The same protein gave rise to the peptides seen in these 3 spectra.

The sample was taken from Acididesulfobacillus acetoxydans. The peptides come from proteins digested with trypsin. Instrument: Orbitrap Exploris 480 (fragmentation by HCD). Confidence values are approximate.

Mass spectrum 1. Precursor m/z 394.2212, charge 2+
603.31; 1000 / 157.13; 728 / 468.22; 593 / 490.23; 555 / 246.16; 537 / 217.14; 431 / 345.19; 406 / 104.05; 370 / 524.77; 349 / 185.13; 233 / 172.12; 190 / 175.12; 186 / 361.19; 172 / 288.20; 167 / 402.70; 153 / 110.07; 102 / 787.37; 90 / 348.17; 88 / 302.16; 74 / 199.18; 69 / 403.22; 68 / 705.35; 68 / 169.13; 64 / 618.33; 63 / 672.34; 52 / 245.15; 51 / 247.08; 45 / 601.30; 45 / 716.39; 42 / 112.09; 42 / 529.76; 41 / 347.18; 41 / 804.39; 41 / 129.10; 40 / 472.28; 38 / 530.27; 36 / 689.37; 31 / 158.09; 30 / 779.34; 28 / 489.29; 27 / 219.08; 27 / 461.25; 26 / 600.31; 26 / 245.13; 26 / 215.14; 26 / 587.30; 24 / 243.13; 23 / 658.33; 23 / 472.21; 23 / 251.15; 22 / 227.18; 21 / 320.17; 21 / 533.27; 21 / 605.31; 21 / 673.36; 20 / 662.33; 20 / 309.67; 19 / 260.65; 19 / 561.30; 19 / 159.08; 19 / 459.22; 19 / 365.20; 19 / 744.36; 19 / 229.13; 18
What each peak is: 175.12 [y_1 +R]; 246.16 [y_2 +A]; 361.19 [y_3 +D]; 490.23 [y_4 +E]; 603.31 [y_5 +I]; 302.16 [y_5(2+)]; 716.39 [y_6 +L]; 185.13 [b_2 +AL]; 158.09 [y_1-NH3]; 229.13 [y_2-NH3]; 157.13 [a_2]; 199.18 [int. LI-CO]; 215.14 [int. IE-CO]; 227.18 [int. LI]; 243.13 [int. IE]; 112.09 [R-NH3 immonium]
Call: ALIEDAR
Posterior probability: 99%
Likely interfering peptide: QVHLSGGTDLR, charge 3, m/z 394.88; its peaks: 288.20 [y_2]; 365.20 [b_3]; 561.30 [y_5]; 618.33 [y_6]; 705.35 [y_7]

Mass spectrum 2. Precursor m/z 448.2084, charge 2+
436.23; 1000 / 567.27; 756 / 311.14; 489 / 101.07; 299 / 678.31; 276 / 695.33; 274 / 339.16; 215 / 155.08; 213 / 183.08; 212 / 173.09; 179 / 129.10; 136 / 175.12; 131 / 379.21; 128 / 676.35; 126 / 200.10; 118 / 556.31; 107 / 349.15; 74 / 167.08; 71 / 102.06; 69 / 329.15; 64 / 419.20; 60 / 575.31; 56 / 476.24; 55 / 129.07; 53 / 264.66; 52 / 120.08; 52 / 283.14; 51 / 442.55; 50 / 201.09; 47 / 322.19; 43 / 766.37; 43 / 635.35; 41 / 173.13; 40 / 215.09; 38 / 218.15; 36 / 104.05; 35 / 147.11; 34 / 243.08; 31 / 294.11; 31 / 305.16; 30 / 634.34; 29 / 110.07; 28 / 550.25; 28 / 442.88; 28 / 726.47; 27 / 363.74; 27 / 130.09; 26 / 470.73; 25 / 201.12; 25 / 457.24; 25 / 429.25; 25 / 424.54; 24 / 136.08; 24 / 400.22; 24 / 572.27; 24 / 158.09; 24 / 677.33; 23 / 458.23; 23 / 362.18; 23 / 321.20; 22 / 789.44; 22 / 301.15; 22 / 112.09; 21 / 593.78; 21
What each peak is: 175.12 [y_1 +R]; 322.19 [y_2 +F]; 379.21 [y_3 +G]; 436.23 [y_4 +G]; 567.27 [y_5 +M]; 695.33 [y_6 +Q]; 766.37 [y_7 +A]; 201.09 [b_2 +EA]; 329.15 [b_3 +Q]; 158.09 [y_1-NH3]; 305.16 [y_2-NH3]; 362.18 [y_3-NH3]; 419.20 [y_4-NH3]; 550.25 [y_5-NH3]; 678.31 [y_6-NH3]; 183.08 [b_2-H2O]; 311.14 [b_3-H2O]; 102.06 [a_1]; 173.09 [a_2]; 301.15 [a_3]; 200.10 [int. AQ]; 101.07 [Q immonium]; 104.05 [M immonium]; 112.09 [R-NH3 immonium]; 120.08 [F immonium]
Call: EAQMGGFR
Posterior probability: 99%

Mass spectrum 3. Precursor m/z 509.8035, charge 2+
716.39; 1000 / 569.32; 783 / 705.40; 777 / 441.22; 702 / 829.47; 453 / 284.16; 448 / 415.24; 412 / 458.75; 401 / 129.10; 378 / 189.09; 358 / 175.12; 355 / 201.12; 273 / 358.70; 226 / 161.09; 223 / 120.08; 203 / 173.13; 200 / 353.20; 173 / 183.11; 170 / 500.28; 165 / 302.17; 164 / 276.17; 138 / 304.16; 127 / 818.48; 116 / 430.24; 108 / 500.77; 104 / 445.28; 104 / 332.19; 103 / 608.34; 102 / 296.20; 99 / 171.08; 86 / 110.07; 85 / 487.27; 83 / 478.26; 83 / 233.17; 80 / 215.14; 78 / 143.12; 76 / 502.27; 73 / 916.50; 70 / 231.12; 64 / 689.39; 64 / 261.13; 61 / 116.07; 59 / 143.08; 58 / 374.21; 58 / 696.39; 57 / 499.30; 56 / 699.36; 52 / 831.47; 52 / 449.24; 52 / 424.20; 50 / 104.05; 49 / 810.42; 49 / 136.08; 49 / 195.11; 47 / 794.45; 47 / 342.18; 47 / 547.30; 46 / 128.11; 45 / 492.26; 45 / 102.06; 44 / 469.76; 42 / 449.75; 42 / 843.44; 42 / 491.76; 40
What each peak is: 332.19 [y_3 +QGK]; 445.28 [y_4 +L]; 608.34 [y_5 +Y]; 705.40 [y_6 +P]; 353.20 [y_6(2+)]; 818.48 [y_7 +I]; 201.12 [b_2 +VT]; 129.10 [y_1-H2O]; 183.11 [b_2-H2O]; 296.20 [b_3-H2O]; 173.13 [a_2]; 136.08 [Y immonium]
Call: VTIPYLQGK
Posterior probability: 99%

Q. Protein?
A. 3-methyl-2-oxobutanoate hydroxymethyltransferase (DEACI_0739, A0A8S0W6R3).

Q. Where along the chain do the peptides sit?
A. VTIPYLQGK (9-17), EAQMGGFR (151-158), ALIEDAR (169-175).

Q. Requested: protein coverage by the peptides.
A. The coverage comes to 24 of 285 residues, or 8%.